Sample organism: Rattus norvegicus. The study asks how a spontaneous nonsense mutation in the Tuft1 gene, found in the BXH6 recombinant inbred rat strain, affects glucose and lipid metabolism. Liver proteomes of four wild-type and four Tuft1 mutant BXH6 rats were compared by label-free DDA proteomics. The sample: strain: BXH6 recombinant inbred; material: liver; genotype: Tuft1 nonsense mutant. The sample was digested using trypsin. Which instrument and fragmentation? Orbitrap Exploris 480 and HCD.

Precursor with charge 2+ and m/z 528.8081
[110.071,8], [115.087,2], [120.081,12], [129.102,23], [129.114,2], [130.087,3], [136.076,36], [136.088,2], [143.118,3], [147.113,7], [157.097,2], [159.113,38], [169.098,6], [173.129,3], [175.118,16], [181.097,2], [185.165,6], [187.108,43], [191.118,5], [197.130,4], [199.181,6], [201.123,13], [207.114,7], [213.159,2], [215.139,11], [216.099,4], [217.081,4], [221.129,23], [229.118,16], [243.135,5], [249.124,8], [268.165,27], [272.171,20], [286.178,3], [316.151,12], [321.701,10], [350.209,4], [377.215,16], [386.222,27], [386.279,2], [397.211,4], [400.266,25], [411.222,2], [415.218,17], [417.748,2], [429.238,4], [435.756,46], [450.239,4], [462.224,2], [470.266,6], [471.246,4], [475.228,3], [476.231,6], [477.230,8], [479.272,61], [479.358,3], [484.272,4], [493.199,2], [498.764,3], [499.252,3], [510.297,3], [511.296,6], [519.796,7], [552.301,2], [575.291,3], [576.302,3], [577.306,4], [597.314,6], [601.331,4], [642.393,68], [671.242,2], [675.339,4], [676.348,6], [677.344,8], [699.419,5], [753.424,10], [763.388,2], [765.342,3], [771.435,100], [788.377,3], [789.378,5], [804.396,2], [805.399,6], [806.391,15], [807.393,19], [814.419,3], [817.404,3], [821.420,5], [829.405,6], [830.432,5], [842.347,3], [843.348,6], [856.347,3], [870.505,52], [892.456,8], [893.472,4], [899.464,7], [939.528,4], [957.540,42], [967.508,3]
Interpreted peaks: y1 = 175.118 | y2 = 272.171 | y3 = 400.266 | y5 = 642.393 | y5++ = 321.701 | y6 = 771.435 | y6++ = 386.222 | y7 = 870.505 | y7++ = 435.756 | y8 = 957.540 | y8++ = 479.272 | b2 = 187.108 | b3 = 286.178 | b4 = 415.218 | y4-H2O = 511.296 | y6-H2O = 753.424 | y6-H2O++ = 377.215 | y8-H2O = 939.528 | y8-H2O++ = 470.266 | b2-H2O = 169.098 | b3-H2O = 268.165 | b4-H2O = 397.211 | b5-H2O = 510.297 | a2 = 159.113 | prec-H2O++ = 519.796 | int VE-CO = 201.123 | int EI-CO = 215.139 | int VE = 229.118 | int EI = 243.135 | int SVE = 316.151 | int VEIE = 471.246 | immonium R = 129.114
Proposed sequence: VSVEIEKPR - near certain, 99%
Mods: none
Theoretical neutral mass: 1055.5975 Da
Mass error: +3.9 ppm
Matched intensity: 65%
Neutral mass: 1055.602 Da
Order not shown by the fragments: I5-E6